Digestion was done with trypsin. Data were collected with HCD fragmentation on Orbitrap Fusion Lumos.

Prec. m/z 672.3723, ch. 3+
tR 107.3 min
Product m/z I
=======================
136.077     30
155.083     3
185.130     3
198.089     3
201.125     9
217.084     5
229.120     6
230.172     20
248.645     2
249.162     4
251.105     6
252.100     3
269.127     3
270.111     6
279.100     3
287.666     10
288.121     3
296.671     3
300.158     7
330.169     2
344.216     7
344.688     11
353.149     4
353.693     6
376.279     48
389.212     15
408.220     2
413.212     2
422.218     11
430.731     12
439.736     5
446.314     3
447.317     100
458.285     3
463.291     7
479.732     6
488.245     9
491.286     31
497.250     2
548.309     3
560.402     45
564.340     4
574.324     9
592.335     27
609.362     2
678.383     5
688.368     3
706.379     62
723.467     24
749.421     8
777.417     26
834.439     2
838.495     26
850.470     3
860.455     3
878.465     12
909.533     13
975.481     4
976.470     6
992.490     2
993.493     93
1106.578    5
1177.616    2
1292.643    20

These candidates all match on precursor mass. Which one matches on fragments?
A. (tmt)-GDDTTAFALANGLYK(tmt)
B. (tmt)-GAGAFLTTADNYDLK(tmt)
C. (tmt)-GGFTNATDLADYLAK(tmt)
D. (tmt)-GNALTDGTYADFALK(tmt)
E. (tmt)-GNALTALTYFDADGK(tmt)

Option: C; peptide: (tmt)-GGFTNATDLADYLAK(tmt). Count of matched b and y ions: 1 for A, 1 for B, 16 for C, 2 for D and 1 for E.

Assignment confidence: 99%
Fragment ions: imm. Y = 136.077; LA internal = 185.130; DL-CO internal = 201.125; TD internal = 217.084; DL internal = 229.120; tag ion = 230.172; DY-CO internal = 251.105; ATD-H2O internal = 270.111; DY internal = 279.100; ATD internal = 288.121; DLA internal = 300.158; TDL internal = 330.169; b2+ = 344.216; y1+ = 376.279; y2+ = 447.317; a3+ = 463.291; b3+ = 491.286; y3+ = 560.402; a4+ = 564.340; b4-H2O+ = 574.324; b4+ = 592.335; a5+ = 678.383; b5-H2O+ = 688.368; b5+ = 706.379; y4+ = 723.467; a6+ = 749.421; b6+ = 777.417; y5+ = 838.495; a7+ = 850.470; b7-H2O+ = 860.455; b7+ = 878.465; y6+ = 909.533; b8-H2O+ = 975.481; b8-NH3+ = 976.470; b8+ = 993.493; b9+ = 1106.578; b10+ = 1177.616; b11+ = 1292.643